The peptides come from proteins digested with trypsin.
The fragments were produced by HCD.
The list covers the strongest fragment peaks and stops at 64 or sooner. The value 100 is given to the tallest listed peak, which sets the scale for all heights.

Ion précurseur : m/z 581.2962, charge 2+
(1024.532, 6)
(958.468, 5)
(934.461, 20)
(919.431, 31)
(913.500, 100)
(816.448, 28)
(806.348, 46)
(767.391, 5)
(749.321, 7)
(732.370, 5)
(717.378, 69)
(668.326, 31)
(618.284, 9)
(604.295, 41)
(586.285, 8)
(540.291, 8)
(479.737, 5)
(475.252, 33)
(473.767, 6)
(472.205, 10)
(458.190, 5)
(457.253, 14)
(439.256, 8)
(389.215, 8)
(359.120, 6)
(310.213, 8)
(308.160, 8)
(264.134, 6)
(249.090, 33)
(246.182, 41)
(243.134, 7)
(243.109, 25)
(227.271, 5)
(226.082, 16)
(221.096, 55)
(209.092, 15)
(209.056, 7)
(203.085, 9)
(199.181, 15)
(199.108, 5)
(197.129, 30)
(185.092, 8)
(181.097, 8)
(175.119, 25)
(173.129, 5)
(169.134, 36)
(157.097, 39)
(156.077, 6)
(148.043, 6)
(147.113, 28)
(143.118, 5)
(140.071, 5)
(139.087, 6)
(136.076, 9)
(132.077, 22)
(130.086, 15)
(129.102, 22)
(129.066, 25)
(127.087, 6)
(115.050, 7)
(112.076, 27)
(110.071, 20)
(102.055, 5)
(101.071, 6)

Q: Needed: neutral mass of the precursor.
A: Multiplying (m/z − 1.00728) by 2 gives a neutral mass of 1160.578 Da.

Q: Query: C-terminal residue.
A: The residue is lysine (K).

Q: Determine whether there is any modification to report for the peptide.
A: Yes, the peptide is modified: oxidation on M1.

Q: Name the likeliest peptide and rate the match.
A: M(+15.99)TPVIEGGDVK, 0.99

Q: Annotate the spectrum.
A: [(147.113, "y1"), (246.182, "y2"), (475.252, "y5"), (604.295, "y6"), (717.378, "y7"), (816.448, "y8"), (913.500, "y9"), (457.253, "y9^2+"), (249.090, "b2"), (129.102, "y1-H2O"), (130.086, "y1-NH3"), (586.285, "y6-H2O"), (185.092, "b2-CH4SO"), (540.291, "b5-H2O"), (221.096, "a2"), (115.050, "internal-GG"), (169.134, "internal-PV-CO"), (181.097, "internal-TP-H2O"), (197.129, "internal-PV"), (199.108, "internal-TP"), (243.134, "internal-IE"), (310.213, "internal-PVI"), (359.120, "internal-EGGD"), (439.256, "internal-PVIE"), (102.055, "immonium E")]

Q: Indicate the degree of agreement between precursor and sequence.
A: Taking 581.2946 as the calculated m/z, the error equals +2.7 ppm.

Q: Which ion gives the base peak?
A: mz=913.500; ion=y9; description=the last 9 residues (PVIEGGDVK), charge 1+

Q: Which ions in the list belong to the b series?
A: b2.